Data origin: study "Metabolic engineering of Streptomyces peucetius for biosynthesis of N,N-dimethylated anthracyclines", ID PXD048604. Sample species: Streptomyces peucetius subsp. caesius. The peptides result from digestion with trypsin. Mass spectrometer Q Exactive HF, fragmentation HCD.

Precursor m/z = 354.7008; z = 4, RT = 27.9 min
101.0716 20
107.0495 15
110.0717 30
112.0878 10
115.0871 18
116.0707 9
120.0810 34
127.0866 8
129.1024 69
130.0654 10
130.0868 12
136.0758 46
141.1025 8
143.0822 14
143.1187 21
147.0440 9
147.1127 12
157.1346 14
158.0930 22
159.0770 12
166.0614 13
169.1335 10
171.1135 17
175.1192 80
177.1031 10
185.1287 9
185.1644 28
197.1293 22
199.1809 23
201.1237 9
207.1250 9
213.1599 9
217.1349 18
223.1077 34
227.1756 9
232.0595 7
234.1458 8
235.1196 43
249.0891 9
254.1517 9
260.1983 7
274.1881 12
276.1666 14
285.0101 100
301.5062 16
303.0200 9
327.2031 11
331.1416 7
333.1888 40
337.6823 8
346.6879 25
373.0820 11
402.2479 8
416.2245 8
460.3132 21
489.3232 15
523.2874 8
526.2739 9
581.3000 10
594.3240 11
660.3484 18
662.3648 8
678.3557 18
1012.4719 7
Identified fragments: 175.1192 is y1 +R | 276.1666 is y2 +T | 333.1888 is y3 +G | 581.3000 is y5 +FT | 678.3557 is y6 +P | 213.1599 is b2 +VI | 158.0930 is y1-NH3 | 416.2245 is y4-H2O | 660.3484 is y6-H2O | 185.1644 is a2 | 526.2739 is YKPH internal | 110.0717 is imm. H | 112.0878 is imm. R-NH3 | 120.0810 is imm. F | 136.0758 is imm. Y
Peptide: VIYKPHPFTGTR
Match confidence: almost certain, 99%
Formula: C67H102N18O16
Error: +1.4 ppm
Intensity explained: 32%
Bond coverage: 6 of 11
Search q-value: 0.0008